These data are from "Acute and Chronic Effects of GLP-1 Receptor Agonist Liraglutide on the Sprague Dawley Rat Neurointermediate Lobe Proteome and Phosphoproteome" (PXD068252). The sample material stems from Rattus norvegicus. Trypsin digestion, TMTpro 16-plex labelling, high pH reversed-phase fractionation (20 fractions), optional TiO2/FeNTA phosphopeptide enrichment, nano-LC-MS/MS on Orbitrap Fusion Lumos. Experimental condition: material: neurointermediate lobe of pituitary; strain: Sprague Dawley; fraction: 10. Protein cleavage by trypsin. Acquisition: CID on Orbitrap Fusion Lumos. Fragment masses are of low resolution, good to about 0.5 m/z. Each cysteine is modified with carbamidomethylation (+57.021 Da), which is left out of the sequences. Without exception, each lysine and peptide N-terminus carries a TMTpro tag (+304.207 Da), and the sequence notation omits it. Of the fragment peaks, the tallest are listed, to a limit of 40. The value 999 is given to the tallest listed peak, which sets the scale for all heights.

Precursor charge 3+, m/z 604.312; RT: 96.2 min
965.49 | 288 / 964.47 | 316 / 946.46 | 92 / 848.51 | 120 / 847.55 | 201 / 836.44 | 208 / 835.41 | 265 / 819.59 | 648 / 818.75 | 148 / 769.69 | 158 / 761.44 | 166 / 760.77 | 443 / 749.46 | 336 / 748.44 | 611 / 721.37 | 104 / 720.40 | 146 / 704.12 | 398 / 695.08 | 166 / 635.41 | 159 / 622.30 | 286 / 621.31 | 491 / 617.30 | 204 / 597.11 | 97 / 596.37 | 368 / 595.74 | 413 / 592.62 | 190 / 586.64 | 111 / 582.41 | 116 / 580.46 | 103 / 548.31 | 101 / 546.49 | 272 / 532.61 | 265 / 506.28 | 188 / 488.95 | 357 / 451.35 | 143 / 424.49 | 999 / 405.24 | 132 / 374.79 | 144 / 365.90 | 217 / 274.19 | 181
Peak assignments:
ion	m/z
y2 +VR	274.19
y3 +M	405.24
y4 +T	506.28
y5 +D	621.31
y6 +V	720.40
y7 +D	835.41
y8 +E	964.47
y9++ +V	532.61
b2 +DQ	548.31
b3 +S	635.41
b4 +L	748.44
b5 +V	847.55
b6++ +E	488.95
b7++ +D	546.49
b8++ +V	595.74
b10++ +DT	704.12
b11++ +M	769.69
y8-H2O	946.46
b3-H2O	617.30
b10-H2O++	695.08
b4 iso1	749.46
b5 iso1	848.51
Assignment: DQSLVEDVDTMVR
Confidence in the match: 99%
PTMs: only the fixed ones | Chemical formula: C69[13C]7H128N18[15N]2O28S | Calculated mass: 1809.9103 Da | Share of listed intensity explained: 54% | Cleavages seen: 10 of 12 | Neutral mass: 1809.914 Da | Order taken from the database: D1-Q2, V12-R13